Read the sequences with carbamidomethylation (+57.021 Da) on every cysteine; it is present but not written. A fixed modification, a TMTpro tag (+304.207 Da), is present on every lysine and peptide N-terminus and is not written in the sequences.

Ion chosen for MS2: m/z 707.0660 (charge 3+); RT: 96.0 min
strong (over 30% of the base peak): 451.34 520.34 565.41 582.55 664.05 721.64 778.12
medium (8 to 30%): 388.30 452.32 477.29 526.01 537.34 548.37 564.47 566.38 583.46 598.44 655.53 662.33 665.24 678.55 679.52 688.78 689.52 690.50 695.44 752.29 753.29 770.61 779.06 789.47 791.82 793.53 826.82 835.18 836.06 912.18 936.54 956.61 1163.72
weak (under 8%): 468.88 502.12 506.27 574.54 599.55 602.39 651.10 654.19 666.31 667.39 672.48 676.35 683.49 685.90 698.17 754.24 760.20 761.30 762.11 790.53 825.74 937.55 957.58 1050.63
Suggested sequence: LNWAFNLYDLNK, probability 50%; else LNWAFNLYDINK, probability 50%
These differ only by I and L, which have the same mass.
Observed mass: 2118.176 Da
Fragment ions (first sequence): b7++ = 582.55 | b10++ = 778.12 | y2+ = 565.41 | b8++ = 664.05 | y1+ = 451.34 | b9++ = 721.64 | y4+ = 793.53 | y2-NH3+ = 548.37 | b11++ = 835.18 | a3+ = 690.50 | y2+ isotope = 566.38 | b6++ = 526.01 | y5+ = 956.61 | b4+ = 789.47 | y3+ = 678.55 | b7+ = 1163.72 | y1+ isotope = 452.32 | b5+ = 936.54 | b4+ isotope = 790.53 | b6+ = 1050.63 | b5+ isotope = 937.55 | y5+ isotope = 957.58

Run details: Sample origin: Homo sapiens. The sample: material: retina (macular punch inferior to fovea); mixed in multiplex: post-mortem interval 12 h and 18 h, 7 donors; fraction: high pH fraction 40% acetonitrile. Protein digestion was performed with trypsin. Which instrument and fragmentation? Orbitrap Eclipse and CID. Fragment masses are of low resolution, good to about 0.5 m/z.